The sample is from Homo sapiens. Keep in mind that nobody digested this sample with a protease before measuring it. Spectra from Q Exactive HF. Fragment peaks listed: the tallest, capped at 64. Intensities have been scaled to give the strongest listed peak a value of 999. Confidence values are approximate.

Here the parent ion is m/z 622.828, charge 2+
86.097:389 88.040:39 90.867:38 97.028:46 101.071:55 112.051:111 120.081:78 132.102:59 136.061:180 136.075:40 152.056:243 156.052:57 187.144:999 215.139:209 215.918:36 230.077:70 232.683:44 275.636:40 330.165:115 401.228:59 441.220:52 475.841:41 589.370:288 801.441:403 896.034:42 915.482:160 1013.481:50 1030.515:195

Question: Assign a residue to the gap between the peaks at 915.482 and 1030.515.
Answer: The spacing of 115.033 matches aspartate (D), whose residue mass is 115.027.

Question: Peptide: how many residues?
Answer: A total of 11 residues.

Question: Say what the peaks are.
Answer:
- y1 +L, 132.102
- y5, 589.370
- y7 +PD, 801.441
- y7++, 401.228
- y8 +N, 915.482
- y9 +D, 1030.515
- b2 +TL, 215.139
- b3 +D, 330.165
- y9-NH3, 1013.481
- a2, 187.144
- internal-DN, 230.077
- imm. L/I, 86.097
- imm. D, 88.040

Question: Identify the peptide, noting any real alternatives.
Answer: TLDNPDSRTLL
Reliability: firm
Could also be: none

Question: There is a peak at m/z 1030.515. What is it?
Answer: Identity of m/z 1030.515: y9 - the last 9 residues (DNPDSRTLL), charge 1+.

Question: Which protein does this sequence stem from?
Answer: Mothers against decapentaplegic homolog 7 (SMAD7, O15105), residues 346 to 356.

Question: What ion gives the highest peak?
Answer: The signal at m/z 187.144 is annotated a2: the first 2 residues (TL), charge 1+, minus CO.